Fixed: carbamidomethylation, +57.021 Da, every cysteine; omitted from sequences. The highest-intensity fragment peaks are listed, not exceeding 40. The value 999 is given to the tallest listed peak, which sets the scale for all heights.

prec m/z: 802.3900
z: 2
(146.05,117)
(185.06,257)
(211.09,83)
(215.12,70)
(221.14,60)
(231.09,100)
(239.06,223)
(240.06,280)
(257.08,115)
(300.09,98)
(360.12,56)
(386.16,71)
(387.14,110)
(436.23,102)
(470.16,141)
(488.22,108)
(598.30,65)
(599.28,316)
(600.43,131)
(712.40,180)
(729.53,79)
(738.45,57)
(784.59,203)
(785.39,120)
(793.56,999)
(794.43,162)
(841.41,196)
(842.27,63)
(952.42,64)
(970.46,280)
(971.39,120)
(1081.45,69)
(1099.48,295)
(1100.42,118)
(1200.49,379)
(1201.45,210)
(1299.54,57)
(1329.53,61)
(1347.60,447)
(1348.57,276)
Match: QQFTEEEIYK(+8.01)DR(+10.01)
Estimated confidence: very strong
Monoisotopic mass: 1602.7645 Da | Bonds covered: 11 of 11 | Organism: Homo sapiens | Order not fixed by the main ion series: none
Fragment annotation: y1 185.06, b2-H2O 239.06, b2-NH3 240.06, b2 257.08, y2 300.09, b3-H2O 386.16, b3-NH3 387.14, y3 436.23, b4-NH3 488.22, y4 599.28, y4 iso1 600.43, y5 712.40, y11-H2O^2 729.53, y11^2 738.45, precursor-H2O^2 793.56, y6 841.41, y6 iso1 842.27, y7-H2O 952.42, y7 970.46, y7 iso1 971.39, y8-H2O 1081.45, y8 1099.48, y8 iso1 1100.42, y9 1200.49, y9 iso1 1201.45, y10-H2O 1329.53, y10 1347.60, y10 iso1 1348.57

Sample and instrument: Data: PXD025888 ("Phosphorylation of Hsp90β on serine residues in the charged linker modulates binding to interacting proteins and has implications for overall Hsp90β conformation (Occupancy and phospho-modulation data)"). The sample originates from Homo sapiens. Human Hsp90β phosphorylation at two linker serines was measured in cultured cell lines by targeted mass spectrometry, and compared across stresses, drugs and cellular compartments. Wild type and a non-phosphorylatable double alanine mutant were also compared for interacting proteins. The peptides were measured on Orbitrap Fusion. Fragment m/z values are accurate only to about 0.5.